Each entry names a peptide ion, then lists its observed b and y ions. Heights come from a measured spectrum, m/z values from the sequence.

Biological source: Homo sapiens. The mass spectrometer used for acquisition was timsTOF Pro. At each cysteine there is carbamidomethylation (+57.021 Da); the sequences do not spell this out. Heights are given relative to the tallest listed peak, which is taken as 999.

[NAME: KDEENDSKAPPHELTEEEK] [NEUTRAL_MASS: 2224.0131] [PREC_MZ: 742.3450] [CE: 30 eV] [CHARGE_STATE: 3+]
ProductMz | Int. | Ion
----- | ----- | -----
276.155 | 300 | y(2)
509.228 | 637 | b(9)++
604.793 | 500 | y(10)++
635.288 | 437 | y(5)
731.284 | 999 | b(6)
975.440 | 774 | b(17)++
1014.474 | 624 | y(8)
1017.448 | 287 | b(9)

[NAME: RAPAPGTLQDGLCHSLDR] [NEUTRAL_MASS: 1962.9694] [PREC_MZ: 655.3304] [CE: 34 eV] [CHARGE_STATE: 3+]
ProductMz | Int. | Ion
----- | ----- | -----
314.164 | 999 | y(5)++
394.179 | 572 | y(6)++
396.235 | 263 | b(4)
490.262 | 481 | y(4)
504.267 | 300 | b(10)++
532.778 | 581 | b(11)++
536.746 | 581 | y(9)++
627.321 | 363 | y(5)
651.357 | 200 | b(7)
657.317 | 545 | y(11)++
669.335 | 663 | b(13)++
764.441 | 236 | b(8)
787.352 | 318 | y(6)
820.396 | 599 | y(15)++
892.500 | 100 | b(9)
1007.527 | 236 | b(10)
1072.484 | 581 | y(9)
1177.632 | 418 | b(12)
1200.543 | 500 | y(10)
1337.663 | 191 | b(13)

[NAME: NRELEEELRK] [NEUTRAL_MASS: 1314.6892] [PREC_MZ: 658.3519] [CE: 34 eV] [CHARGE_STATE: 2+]
ProductMz | Int. | Ion
----- | ----- | -----
271.151 | 487 | b(2)
400.194 | 171 | b(3)
416.298 | 999 | y(3)
513.278 | 164 | b(4)
545.341 | 335 | y(4)
642.321 | 240 | b(5)
674.383 | 177 | y(5)
771.363 | 405 | b(6)
900.406 | 63 | b(7)
916.510 | 63 | y(7)
1013.490 | 164 | b(8)
1045.552 | 253 | y(8)

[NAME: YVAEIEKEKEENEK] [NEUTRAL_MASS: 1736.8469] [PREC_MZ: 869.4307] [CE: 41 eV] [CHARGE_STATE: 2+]
ProductMz | Int. | Ion
----- | ----- | -----
263.139 | 434 | b(2)
276.155 | 500 | y(2)
334.176 | 311 | b(3)
390.198 | 449 | y(3)
463.219 | 999 | b(4)
519.241 | 622 | y(4)
576.303 | 72 | b(5)
648.284 | 724 | y(5)
705.345 | 290 | b(6)
776.378 | 348 | y(6)
905.421 | 514 | y(7)
962.483 | 326 | b(8)
1033.516 | 181 | y(8)
1090.578 | 376 | b(9)
1162.559 | 188 | y(9)
1275.643 | 217 | y(10)
1404.685 | 188 | y(11)
1475.722 | 275 | y(12)

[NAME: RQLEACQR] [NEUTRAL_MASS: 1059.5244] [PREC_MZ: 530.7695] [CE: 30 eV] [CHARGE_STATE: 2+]
ProductMz | Int. | Ion
----- | ----- | -----
285.167 | 312 | b(2)
398.251 | 458 | b(3)
527.294 | 999 | b(4)
534.245 | 520 | y(4)
598.331 | 416 | b(5)
758.361 | 666 | b(6)
886.420 | 437 | b(7)
904.431 | 104 | y(7)

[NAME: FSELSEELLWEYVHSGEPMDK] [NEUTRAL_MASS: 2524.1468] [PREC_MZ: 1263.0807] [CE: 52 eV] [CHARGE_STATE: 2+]
ProductMz | Int. | Ion
----- | ----- | -----
235.108 | 729 | b(2)
364.150 | 526 | b(3)
393.180 | 729 | y(3)
477.234 | 675 | b(4)
490.233 | 999 | y(4)
564.266 | 351 | b(5)
619.276 | 324 | y(5)
676.297 | 594 | y(6)
763.329 | 486 | y(7)
822.352 | 135 | b(7)
900.388 | 526 | y(8)
999.456 | 378 | y(9)
1162.520 | 297 | y(10)
1234.599 | 648 | b(10)
1291.562 | 580 | y(11)
1477.642 | 135 | y(12)
1590.726 | 135 | y(13)